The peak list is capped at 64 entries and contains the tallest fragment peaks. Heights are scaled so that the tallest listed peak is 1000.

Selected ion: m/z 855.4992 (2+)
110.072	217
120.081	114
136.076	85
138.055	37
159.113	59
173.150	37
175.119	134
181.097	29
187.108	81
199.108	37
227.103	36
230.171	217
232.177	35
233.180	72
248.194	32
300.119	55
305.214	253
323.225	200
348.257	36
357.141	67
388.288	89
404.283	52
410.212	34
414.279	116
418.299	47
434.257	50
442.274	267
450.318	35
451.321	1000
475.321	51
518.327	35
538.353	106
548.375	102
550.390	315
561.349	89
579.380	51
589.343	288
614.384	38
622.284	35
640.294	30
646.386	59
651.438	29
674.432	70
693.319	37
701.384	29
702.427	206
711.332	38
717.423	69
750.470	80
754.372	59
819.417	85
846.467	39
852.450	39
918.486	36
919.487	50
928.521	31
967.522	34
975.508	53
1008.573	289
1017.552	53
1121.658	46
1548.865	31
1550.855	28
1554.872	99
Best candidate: (+304.21)-HFLPEMLSK(+304.21), 0.99
Monoisotopic mass: 1708.9831 Da
Mass error: +0.4 ppm
Explained intensity: 51%
Bonds covered: 7 of 8
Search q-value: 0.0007
Organism: Homo sapiens
Neutral mass: 1708.984 Da
Residues whose order the peaks leave open: P4-E5
Peak labels:
H immonium: 110.072
F immonium: 120.081
PE-CO internal: 199.108
PE internal: 227.103
cleaved tag: 305.214
a1: 414.279
b1: 442.274
y1: 451.321
y2: 538.353
a2: 561.349
b2: 589.343
y3: 651.438
a3: 674.432
b3: 702.427
b5: 928.521
y6: 1008.573
y7: 1121.658

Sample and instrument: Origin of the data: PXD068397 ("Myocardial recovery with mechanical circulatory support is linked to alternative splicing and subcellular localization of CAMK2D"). Sample: Homo sapiens. Protein digestion was performed with trypsin. Run on Q Exactive HF-X. Processing: isotope clusters collapsed and converted to charge 1; other peaks left as measured.